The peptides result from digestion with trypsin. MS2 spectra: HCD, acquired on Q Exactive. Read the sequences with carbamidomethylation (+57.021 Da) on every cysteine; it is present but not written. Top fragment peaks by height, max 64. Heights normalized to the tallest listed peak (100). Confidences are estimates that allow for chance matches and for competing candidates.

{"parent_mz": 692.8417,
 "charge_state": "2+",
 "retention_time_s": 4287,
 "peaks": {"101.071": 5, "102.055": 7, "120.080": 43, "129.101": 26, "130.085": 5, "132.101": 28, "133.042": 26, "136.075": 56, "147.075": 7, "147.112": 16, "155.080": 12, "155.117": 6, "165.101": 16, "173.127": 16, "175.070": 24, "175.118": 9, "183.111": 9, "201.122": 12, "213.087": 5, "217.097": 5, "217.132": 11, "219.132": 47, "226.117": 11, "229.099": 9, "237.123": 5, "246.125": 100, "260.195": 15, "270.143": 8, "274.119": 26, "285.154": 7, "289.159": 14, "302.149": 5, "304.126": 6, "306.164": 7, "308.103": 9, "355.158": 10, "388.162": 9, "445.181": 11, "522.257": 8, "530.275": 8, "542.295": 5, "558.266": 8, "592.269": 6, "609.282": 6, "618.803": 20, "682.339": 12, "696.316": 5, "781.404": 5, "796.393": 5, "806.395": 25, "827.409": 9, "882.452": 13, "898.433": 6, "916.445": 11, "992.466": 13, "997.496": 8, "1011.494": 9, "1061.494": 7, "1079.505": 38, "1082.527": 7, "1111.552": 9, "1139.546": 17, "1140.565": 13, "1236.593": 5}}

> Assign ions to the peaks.
132.101 y1 | 219.132 y2 | 306.164 y3 | 827.409 y7 | 1111.552 y10 | 274.119 b2 | 388.162 b3 | 445.181 b4 | 558.266 b5 | 916.445 b8 | 1079.505 b9 | 201.122 y2-H2O | 898.433 b8-H2O | 1061.494 b9-H2O | 133.042 a1 | 246.125 a2 | 530.275 a5 | 147.075 int(SS-CO) | 175.070 int(SS) | 285.154 int(LNG) | 102.055 Imm-E | 136.075 Imm-Y

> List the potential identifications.
CLNGLKETYSSL [99%]

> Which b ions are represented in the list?
b2, b3, b4, b5, b8 and b9.